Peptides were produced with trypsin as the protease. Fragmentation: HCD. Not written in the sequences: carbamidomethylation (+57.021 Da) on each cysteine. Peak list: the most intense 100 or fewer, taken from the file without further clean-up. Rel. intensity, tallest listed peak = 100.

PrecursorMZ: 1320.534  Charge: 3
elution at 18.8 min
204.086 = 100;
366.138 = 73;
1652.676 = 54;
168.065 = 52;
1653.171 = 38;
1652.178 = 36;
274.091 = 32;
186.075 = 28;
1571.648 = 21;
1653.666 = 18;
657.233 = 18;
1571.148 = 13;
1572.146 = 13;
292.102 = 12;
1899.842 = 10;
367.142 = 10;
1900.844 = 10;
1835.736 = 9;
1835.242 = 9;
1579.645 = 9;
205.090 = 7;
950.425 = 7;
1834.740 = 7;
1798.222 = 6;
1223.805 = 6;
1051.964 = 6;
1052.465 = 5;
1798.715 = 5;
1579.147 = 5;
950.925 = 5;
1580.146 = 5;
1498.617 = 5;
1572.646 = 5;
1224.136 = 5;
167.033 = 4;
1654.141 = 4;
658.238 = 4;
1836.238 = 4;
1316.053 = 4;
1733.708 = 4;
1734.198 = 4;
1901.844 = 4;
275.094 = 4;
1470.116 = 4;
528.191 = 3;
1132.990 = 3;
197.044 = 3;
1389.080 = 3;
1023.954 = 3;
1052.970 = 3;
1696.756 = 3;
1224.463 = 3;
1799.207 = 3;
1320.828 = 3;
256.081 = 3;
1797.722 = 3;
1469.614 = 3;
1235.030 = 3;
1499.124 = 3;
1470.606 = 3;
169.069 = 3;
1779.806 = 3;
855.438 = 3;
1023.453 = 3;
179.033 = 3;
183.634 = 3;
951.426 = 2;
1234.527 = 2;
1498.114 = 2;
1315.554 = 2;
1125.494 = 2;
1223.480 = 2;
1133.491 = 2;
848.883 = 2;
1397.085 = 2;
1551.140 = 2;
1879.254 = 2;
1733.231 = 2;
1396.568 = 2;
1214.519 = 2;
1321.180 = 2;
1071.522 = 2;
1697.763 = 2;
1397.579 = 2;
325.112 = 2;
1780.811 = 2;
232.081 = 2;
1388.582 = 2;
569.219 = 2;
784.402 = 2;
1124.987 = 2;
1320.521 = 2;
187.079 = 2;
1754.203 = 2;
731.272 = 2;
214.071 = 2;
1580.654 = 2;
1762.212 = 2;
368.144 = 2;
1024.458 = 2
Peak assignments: y8 at 855.438, y10 +SE at 1071.522, oxonium HexNAc-2H2O at 168.065, oxonium HexNAc-H2O at 186.075, oxonium HexNAc at 204.086, oxonium NeuAc-H2O at 274.091, oxonium NeuAc at 292.102, oxonium HexHexNAc at 366.138, oxonium Hex2HexNAc at 528.191, oxonium HexHexNAcNeuAc at 657.233, Y0^2 at 848.883, Y1^2 at 950.425, Y1+Fuc^2 at 1023.453, Y2^2 at 1051.964, Y2+Fuc^2 at 1124.987, Y3^2 at 1132.990, Y0 at 1696.756, Y1 at 1899.842, oxonium HexNAc-2H2O iso1 at 169.069, oxonium HexNAc-H2O iso1 at 187.079, oxonium HexNAc iso1 at 205.090, oxonium NeuAc-H2O iso1 at 275.094, oxonium HexHexNAc iso1 at 367.142, oxonium HexHexNAc iso2 at 368.144, oxonium HexHexNAcNeuAc iso1 at 658.238, Y1^2 iso1 at 950.925, Y1^2 iso2 at 951.426, Y1+Fuc^2 iso1 at 1023.954, Y1+Fuc^2 iso2 at 1024.458, Y2^2 iso1 at 1052.465, Y2^2 iso2 at 1052.970, Y2+Fuc^2 iso1 at 1125.494, Y3^2 iso1 at 1133.491, Y0 iso1 at 1697.763, Y1 iso1 at 1900.844, Y1 iso2 at 1901.844
Proposed peptides:
#1 GYYN[Glycan:HexNAc5Hex5Fuc1NeuAc1]QSEGGSHTIQR 90%
Chemical formula: C158H247N29O88
Monoisotopic mass: 3958.5744 Da
Explained intensity: 53%
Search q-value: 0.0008
Neutral mass: 3958.580 Da
Order taken from the database: G1-Q5, S6-E7, G8-R15